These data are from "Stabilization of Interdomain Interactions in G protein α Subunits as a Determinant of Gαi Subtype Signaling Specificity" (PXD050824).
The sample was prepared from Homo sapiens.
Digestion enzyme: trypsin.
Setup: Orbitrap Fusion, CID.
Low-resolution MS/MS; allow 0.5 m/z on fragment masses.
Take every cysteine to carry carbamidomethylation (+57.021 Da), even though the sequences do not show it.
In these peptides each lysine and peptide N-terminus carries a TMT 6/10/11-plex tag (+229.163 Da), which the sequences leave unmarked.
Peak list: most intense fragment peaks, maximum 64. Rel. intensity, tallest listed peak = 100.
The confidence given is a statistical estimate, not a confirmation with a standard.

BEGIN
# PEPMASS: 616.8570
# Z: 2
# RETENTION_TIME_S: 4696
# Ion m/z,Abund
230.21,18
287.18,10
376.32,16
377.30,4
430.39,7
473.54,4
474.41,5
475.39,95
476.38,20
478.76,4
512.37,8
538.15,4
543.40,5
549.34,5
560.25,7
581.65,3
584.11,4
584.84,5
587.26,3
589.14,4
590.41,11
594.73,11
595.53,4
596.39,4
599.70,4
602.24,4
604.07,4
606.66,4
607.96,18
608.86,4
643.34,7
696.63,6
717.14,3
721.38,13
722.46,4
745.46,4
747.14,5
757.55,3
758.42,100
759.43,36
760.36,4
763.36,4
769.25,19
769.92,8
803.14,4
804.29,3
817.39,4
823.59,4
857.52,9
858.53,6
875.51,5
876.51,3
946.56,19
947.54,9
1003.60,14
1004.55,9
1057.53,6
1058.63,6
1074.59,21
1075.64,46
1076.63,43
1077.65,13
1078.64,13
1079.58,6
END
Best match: GPQMDVK (strong)
Chemical formula: C48[13C]8H95N11[15N]2O15S | Explained intensity: 51% | Backbone bonds with an ion: 5 of 6 | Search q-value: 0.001 | From protein: Protein AHNAK2 (AHNAK2, Q8IVF2)
Peak annotations: 287.18 (b1), 376.32 (y1), 377.30 (y1 isotope), 475.39 (y2), 476.38 (y2 isotope), 512.37 (b3), 590.41 (y3), 607.96 (p-H2O++), 643.34 (b4), 721.38 (y4), 722.46 (y4 isotope), 758.42 (b5), 759.43 (b5 isotope), 857.52 (b6), 858.53 (b6 isotope), 946.56 (y6), 947.54 (y6 isotope)